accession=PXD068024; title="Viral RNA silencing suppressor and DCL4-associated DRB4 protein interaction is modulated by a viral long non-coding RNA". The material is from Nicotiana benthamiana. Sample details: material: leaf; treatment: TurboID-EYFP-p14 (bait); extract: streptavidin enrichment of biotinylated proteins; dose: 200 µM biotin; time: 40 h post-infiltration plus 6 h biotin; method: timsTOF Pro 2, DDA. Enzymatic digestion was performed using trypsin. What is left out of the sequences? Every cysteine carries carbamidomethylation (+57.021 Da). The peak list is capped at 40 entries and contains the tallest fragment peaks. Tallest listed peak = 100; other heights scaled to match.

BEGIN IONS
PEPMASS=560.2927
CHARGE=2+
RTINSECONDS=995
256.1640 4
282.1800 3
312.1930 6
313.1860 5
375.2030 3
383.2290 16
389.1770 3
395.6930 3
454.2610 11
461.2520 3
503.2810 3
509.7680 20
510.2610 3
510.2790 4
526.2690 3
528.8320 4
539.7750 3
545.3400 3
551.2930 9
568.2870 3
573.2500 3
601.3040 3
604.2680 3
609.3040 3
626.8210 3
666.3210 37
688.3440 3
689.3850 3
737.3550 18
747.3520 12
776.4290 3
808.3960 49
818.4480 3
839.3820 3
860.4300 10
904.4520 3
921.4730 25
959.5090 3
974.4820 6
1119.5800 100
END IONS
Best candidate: TPIAAGESAFR
Confidence: near certain, 99%
Mods: none
Elemental formula: C49H78N14O16
Precursor error: -1.0 ppm
Explained intensity: 78%
Bond coverage: 6 of 10
Measured neutral mass: 1118.571 Da
Peak annotations:
precursor: 1119.5800
y8: 808.3960
y6: 666.3210
y9: 921.4730
y10^2+: 509.7680
y7: 737.3550
b4: 383.2290
b5: 454.2610
precursor-H2O^2+: 551.2930
b3: 312.1930
int. IAAG: 313.1860
int. IAA: 256.1640
y9^2+: 461.2520
y8-H2O^2+: 395.6930
y5: 609.3040
int. PIA: 282.1800
y9-NH3: 904.4520